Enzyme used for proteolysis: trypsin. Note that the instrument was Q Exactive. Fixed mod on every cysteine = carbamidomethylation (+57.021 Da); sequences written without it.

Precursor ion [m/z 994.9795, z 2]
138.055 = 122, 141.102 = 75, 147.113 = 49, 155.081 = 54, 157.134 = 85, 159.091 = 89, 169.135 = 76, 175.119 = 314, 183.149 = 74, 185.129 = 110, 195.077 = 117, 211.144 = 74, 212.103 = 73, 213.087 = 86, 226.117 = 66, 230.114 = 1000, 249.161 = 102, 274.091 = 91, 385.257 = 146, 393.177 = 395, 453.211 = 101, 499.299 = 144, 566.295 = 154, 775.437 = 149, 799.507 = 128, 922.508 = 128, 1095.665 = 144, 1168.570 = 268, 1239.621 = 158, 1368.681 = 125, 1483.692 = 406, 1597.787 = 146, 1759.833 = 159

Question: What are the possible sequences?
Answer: TQYLDEADMFYLNPLR (99%)

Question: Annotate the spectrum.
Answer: 175.119 [y1]; 183.149 [internal PL-CO]; 211.144 [internal PL]; 212.103 [b2-H2O]; 213.087 [b2-NH3]; 230.114 [b2]; 385.257 [y3]; 393.177 [b3]; 499.299 [y4]; 922.508 [y7]; 1239.621 [y10]; 1483.692 [y12]; 1759.833 [y14]